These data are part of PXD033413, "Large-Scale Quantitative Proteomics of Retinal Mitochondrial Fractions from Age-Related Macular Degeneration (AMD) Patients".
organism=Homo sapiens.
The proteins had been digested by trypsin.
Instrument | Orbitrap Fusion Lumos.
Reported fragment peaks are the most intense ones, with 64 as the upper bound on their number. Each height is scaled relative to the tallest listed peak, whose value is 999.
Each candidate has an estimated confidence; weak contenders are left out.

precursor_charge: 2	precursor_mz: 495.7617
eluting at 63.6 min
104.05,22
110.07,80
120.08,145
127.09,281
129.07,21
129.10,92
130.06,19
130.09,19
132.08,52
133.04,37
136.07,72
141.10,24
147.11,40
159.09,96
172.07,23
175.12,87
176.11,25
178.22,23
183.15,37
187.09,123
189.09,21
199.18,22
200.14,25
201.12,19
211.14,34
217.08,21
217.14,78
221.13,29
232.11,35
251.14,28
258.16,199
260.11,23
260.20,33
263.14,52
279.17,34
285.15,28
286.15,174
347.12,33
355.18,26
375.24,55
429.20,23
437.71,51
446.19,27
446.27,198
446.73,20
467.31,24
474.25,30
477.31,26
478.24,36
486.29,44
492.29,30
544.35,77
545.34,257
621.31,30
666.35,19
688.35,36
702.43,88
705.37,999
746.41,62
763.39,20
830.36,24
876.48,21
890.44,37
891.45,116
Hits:
#1 VWC[Carbamidomethyl]VASLR | very strong
PTMs: carbamidomethylation on C3
Chemical formula: C44H71N13O11S
Calculated monoisotopic mass: 989.5117 Da
Backbone bonds with an ion: 6 of 7
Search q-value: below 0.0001
Protein: Coatomer subunit beta' (COPB2, P35606)
Residues: 274-281
Taxon: Homo sapiens
Observed mass: 989.509 Da
Order taken from the database: S6-L7
Explained peaks:
104.05,22 = ?
110.07,80 = ?
120.08,145 = ?
127.09,281 = ?
129.07,21 = ?
129.10,92 = ?
130.06,19 = ?
130.09,19 = ?
132.08,52 = ?
133.04,37 = imm C(cam)
136.07,72 = ?
141.10,24 = ?
147.11,40 = ?
159.09,96 = imm W
172.07,23 = ?
175.12,87 = y1
176.11,25 = ?
178.22,23 = ?
183.15,37 = ?
187.09,123 = ?
189.09,21 = ?
199.18,22 = ?
200.14,25 = ?
201.12,19 = int(SL)
211.14,34 = ?
217.08,21 = ?
217.14,78 = ?
221.13,29 = ?
232.11,35 = int(C[Carbamidomethyl]V-CO)
251.14,28 = ?
258.16,199 = a2
260.11,23 = int(C[Carbamidomethyl]V)
260.20,33 = ?
263.14,52 = ?
279.17,34 = ?
285.15,28 = ?
286.15,174 = b2
347.12,33 = int(WC[Carbamidomethyl])
355.18,26 = ?
375.24,55 = y3
429.20,23 = ?
437.71,51 = y7-NH3^2
446.19,27 = b3
446.27,198 = y4
446.73,20 = ?
467.31,24 = ?
474.25,30 = ?
477.31,26 = ?
478.24,36 = ?
486.29,44 = ?
492.29,30 = ?
544.35,77 = ?
545.34,257 = y5
621.31,30 = ?
666.35,19 = ?
688.35,36 = y6-NH3
702.43,88 = ?
705.37,999 = y6
746.41,62 = ?
763.39,20 = ?
830.36,24 = ?
876.48,21 = ?
890.44,37 = ?
891.45,116 = y7